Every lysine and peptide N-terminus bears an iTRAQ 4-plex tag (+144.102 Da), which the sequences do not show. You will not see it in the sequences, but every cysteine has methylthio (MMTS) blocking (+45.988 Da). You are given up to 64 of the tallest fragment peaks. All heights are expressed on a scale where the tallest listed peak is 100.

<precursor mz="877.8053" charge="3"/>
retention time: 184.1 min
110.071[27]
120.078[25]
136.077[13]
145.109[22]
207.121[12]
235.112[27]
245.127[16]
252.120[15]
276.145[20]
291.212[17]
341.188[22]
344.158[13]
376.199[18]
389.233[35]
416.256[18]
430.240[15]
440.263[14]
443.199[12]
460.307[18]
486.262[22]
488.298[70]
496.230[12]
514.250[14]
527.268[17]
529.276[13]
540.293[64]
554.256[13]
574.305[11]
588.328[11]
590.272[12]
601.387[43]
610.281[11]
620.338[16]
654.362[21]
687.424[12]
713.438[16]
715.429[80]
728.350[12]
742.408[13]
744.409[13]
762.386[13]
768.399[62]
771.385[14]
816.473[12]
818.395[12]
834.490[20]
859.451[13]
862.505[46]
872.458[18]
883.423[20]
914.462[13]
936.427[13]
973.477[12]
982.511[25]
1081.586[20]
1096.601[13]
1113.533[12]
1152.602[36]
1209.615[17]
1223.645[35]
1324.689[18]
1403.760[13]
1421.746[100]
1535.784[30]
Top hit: MLVINFPHNPTAAVVDLDFFAR [0.99]
Modified residues: only the fixed ones; Theoretical neutral mass: 2630.3801 Da; Precursor mass error: +5.3 ppm; Organism: Acidithiobacillus ferrooxidans; Observed mass: 2630.394 Da
Annotated peaks: 110.07: immonium H; 120.08: immonium F; 145.11: whole tag; 245.13: int(FP); 276.15: b1; 376.20: y3-NH3; 389.23: b2; 460.31: a3; 488.30: b3; 496.23: int(NFPH); 540.29: y4; 601.39: b4; 654.36: b10^2; 715.43: b5; 768.40: y6; 862.51: b6; 883.42: y7; 982.51: y8; 1081.59: y9; 1096.60: b8; 1152.60: y10; 1223.65: y11; 1324.69: y12; 1421.75: y13; 1535.78: y14

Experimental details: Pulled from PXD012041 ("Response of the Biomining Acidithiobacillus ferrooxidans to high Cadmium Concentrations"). This sample is of Acidithiobacillus ferrooxidans ATCC 53993 origin. The study asks how the biomining acidophile Acidithiobacillus ferrooxidans ATCC 53993 copes with high cadmium concentrations. Cells grown without cadmium, cells adapted to 100 mM CdSO4 and cells given a 60 min shock in 75 mM CdSO4 were compared by iTRAQ 4-plex quantitative proteomics. The three labelled samples were pooled into one mix, which was injected three times as technical replicates. The sample: strain: ATCC 53993; material: cells; itraq mix: control (114), adapted to 100 mM CdSO4 (115), 60 min shock in 75 mM CdSO4 (116). Digested with trypsin. Instrument for these spectra: TripleTOF 5600.